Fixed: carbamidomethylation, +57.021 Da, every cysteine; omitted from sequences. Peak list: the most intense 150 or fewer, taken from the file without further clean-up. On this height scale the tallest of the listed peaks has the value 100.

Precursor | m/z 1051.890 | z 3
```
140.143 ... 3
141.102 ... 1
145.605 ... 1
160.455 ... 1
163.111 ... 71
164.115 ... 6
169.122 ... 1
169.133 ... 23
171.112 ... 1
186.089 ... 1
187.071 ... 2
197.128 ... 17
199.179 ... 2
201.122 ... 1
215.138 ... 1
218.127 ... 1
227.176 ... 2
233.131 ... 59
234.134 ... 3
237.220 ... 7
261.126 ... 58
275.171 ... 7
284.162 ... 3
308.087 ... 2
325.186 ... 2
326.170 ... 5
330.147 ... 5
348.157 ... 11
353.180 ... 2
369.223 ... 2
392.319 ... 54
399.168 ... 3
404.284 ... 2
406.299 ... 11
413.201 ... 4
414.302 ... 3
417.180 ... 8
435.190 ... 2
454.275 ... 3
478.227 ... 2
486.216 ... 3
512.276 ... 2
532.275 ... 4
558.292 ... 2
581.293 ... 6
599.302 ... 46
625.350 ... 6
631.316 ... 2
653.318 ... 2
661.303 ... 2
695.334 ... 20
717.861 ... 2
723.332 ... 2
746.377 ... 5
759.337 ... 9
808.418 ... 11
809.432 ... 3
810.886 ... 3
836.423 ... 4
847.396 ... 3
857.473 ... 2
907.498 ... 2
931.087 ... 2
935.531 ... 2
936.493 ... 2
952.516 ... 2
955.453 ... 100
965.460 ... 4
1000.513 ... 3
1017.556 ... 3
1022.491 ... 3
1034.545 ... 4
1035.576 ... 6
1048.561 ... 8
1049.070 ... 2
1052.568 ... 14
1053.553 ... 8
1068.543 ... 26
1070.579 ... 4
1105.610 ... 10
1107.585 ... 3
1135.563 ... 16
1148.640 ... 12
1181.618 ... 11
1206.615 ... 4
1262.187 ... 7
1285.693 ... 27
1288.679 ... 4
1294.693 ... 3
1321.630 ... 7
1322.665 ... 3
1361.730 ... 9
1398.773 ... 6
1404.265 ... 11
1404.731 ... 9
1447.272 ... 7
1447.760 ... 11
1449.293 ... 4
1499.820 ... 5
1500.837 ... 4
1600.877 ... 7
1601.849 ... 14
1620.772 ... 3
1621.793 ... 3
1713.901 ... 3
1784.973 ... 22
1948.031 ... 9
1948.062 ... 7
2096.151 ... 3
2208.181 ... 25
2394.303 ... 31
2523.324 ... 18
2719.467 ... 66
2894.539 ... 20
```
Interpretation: M[+15.9949]LSSPVESVLFYAITTLHNLLLYQEGAK [very strong]
Formula: C145H229N33O43S
Calculated monoisotopic mass: 3152.6468 Da
Protein match: Junction plakoglobin (JUP, P14923)
Species: Homo sapiens
Observed mass: 3152.648 Da
Interpreted peaks:
mz,ion
187.071,int(EG)
197.128,b(2)-CH4SO
199.179,int(LL-CO)
201.122,y(2)-NH3
215.138,int(IT)
227.176,int(LL)
233.131,a(2)
234.134,a(2) M+1
261.126,b(2)
275.171,y(3)
284.162,b(3)-CH4SO
326.170,int(PVE)
330.147,b(3)-H2O
348.157,b(3)
413.201,int(SPVE)
417.180,b(4)-H2O
435.190,b(4)
532.275,y(5)
631.316,b(6)
695.334,y(6)
808.418,y(7)
847.396,b(8)
857.473,y(15)^2+
1017.556,y(9)-NH3
1148.640,y(10)
1206.615,b(11)
1262.187,y(22)^2+
1285.693,y(11)
1398.773,y(12)
1447.272,y(26)^2+
1499.820,y(13)
1600.877,y(14)
1784.973,y(16)
1948.062,y(17)
2208.181,y(19)
2394.303,y(21)
2523.324,y(22)
2719.467,y(24)

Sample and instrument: The sample is from Homo sapiens. Enzyme used for proteolysis: trypsin. MS instrument: Q Exactive.